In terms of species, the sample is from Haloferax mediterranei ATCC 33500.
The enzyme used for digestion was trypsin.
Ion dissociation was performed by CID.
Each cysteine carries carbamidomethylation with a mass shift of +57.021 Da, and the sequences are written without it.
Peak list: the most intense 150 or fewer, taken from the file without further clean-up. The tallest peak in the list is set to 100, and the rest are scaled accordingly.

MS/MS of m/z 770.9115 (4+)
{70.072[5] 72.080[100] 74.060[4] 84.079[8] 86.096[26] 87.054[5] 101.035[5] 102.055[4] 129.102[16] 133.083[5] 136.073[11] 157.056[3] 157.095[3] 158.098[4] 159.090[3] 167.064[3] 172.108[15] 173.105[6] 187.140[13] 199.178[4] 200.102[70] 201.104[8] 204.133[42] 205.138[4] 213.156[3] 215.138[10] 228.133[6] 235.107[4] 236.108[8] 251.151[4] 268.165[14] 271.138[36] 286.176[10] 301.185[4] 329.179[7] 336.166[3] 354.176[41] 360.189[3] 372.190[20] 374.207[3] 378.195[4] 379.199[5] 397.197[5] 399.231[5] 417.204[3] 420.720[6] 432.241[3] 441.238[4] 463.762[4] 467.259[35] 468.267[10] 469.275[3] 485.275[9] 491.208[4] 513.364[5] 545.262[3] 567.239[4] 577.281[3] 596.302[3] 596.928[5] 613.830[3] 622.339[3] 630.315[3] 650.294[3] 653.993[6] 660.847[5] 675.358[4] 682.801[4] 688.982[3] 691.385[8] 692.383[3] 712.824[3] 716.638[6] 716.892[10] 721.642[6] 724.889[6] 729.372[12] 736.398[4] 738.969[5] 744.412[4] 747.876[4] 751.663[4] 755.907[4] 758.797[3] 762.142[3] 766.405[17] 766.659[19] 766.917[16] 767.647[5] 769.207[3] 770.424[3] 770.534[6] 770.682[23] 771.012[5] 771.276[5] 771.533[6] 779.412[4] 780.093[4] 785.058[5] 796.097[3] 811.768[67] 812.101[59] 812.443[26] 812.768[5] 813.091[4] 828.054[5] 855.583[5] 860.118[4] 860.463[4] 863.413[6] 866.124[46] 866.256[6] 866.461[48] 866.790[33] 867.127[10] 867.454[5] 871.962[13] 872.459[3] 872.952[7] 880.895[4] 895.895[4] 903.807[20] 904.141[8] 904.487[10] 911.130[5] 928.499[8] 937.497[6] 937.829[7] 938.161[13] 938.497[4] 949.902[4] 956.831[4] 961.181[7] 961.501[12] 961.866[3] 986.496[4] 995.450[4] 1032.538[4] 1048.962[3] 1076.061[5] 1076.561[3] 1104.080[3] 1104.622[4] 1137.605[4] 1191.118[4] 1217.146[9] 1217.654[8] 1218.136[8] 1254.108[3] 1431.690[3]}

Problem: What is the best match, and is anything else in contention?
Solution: [Carbamyl]-GVATLYPETIHIVTLADTGVEKPADLEGK
P(correct): 85%

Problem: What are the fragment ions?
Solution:
* 72.080 = Imm-V
* 200.102 = b2
* 811.768 = y23+++
* 812.101 = y23+++ 13C
* 866.461 = y24+++ 13C
* 866.124 = y24+++
* 204.133 = y2
* 354.176 = b4-H2O
* 271.138 = b3
* 467.259 = b5-H2O
* 866.790 = y24+++ 13C2
* 86.096 = Imm-L/I
* 372.190 = b4
* 903.807 = y25+++
* 766.659 = prec-NH3++++
* 766.405 = prec-H2O++++
* 766.917 = prec-NH3++++ 13C
* 129.102 = y1-H2O
* 172.108 = a2
* 268.165 = internal ATL-H2O
* 871.962 = y17++
* 938.161 = y26+++ 13C2
* 729.372 = y7
* 136.073 = Imm-Y
* 867.127 = y24+++ 13C3
* 215.138 = internal TL
* 468.267 = b5-H2O 13C
* 286.176 = internal ATL
* 1217.146 = y23++
* 485.275 = b5
* 904.141 = y25+++ 13C
* 1217.654 = y23++ 13C
* 201.104 = b2 13C
* 928.499 = y18++
* 937.829 = y26+++ 13C
* 961.181 = y27+++
* 937.497 = y26+++
* 420.720 = y8-NH3++
* 101.035 = b1
* 660.847 = b12-H2O++
* 986.496 = y9
* 736.398 = y21+++
* 102.055 = Imm-E
* 251.151 = internal IH
* 779.412 = y22+++
* 491.208 = internal YPET
* 74.060 = y1++
* 205.138 = y2 13C
* 938.497 = y26+++ 13C3
* 872.459 = y17++ 13C
* 469.275 = b5-H2O 13C2
* 374.207 = internal LYP
* 622.339 = y12++
* 630.315 = b6-H2O
* 1104.080 = y21++
* 157.095 = internal GV

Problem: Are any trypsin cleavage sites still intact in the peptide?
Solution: None present.

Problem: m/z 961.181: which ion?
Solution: m/z 961.181 represents y27+++, namely the last 27 residues (ATLYPETIHIVTLADTGVEKPADLEGK), charge 3+.

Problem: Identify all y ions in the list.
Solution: y1, y2, y7, y9, y12, y17, y18, y21, y22, y23, y24, y25, y26 and y27.